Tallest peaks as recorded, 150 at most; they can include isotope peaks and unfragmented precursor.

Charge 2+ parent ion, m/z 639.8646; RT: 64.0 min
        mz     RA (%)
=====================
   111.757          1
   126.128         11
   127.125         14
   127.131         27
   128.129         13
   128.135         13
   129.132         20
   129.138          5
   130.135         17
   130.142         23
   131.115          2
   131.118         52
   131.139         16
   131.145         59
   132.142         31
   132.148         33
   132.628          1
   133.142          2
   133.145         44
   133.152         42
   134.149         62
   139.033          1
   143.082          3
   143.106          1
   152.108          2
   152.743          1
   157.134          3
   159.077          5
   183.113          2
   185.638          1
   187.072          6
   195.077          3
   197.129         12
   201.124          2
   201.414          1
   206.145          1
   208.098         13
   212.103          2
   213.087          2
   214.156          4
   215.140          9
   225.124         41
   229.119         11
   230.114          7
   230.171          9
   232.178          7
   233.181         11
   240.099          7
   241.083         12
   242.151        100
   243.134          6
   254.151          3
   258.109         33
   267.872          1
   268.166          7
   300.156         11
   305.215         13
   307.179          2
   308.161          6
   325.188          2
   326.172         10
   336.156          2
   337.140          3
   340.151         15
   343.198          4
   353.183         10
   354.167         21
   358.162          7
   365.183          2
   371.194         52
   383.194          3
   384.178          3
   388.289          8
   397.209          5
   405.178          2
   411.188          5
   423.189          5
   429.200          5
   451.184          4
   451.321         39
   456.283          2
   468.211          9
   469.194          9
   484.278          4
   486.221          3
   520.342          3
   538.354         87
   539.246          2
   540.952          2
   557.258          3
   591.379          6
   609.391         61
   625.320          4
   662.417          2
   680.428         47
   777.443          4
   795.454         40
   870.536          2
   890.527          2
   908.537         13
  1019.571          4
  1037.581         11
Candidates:
1. LQELDAASK[+304.2071] 99%
Mods: a TMTpro tag on K9; Molecular formula: C49[13C]7H96N12[15N]2O19; Precursor mass error: -0.4 ppm; Cleavages seen: 7 of 8; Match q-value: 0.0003; From protein: Clathrin light chain B (Cltb, Q6IRU5); Protein's organism: Mus musculus; Measured neutral mass: 1277.715 Da
Ion assignments:
mz,ion
242.15,b(2)
538.35,y(2)
134.15,reporter
609.39,y(3)
131.15,reporter
371.19,b(3)
680.43,y(4)
133.15,reporter
133.15,reporter
225.12,b(2)-NH3
795.45,y(5)
451.32,y(1)
258.11,internal-QE
132.15,reporter
132.14,reporter
127.13,reporter
130.14,reporter
354.17,b(3)-NH3
129.13,reporter
130.14,reporter
131.14,reporter
340.15,internal-ELD-H2O
127.13,reporter
908.54,y(6)
305.22,tag ion
128.13,reporter
128.14,reporter
229.12,internal-LD
1037.58,y(7)
126.13,reporter
300.16,internal-LDA
353.18,b(3)-H2O
215.14,internal-EL-CO
240.10,internal-QE-H2O
230.11,internal-AAS
358.16,internal-ELD
591.38,y(3)-H2O
243.13,internal-EL
187.07,internal-DA
429.20,internal-ELDA
129.14,reporter
159.08,internal-AS
777.44,y(5)-H2O
343.20,a(3)
484.28,b(4)
1019.57,y(7)-H2O
214.16,a(2)
486.22,internal-QELD
520.34,y(2)-H2O
143.08,internal-AA
662.42,y(4)-H2O
133.14,reporter
890.53,y(6)-H2O
201.12,internal-LD-CO
456.28,a(4)
212.10,internal-AAS-H2O

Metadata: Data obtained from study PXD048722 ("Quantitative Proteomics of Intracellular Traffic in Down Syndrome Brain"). The sample originates from Mus musculus. The study asks whether chronic fluoxetine treatment in young adulthood changes the synaptic proteome of the cerebral cortex in the Ts65Dn Down syndrome mouse model compared with euploid littermates. Male trisomic and euploid mice received fluoxetine or water from 28 to 88 days of age (4 per group), and synaptic fractions were compared by multiplexed quantitative proteomics. The sample: strain: Ts65Dn x B6C3F1 offspring; material: cerebral cortex synaptic fraction; extract: Triton-insoluble synaptic fraction. Peptides were produced with trypsin as the protease. These spectra were measured on Orbitrap Fusion.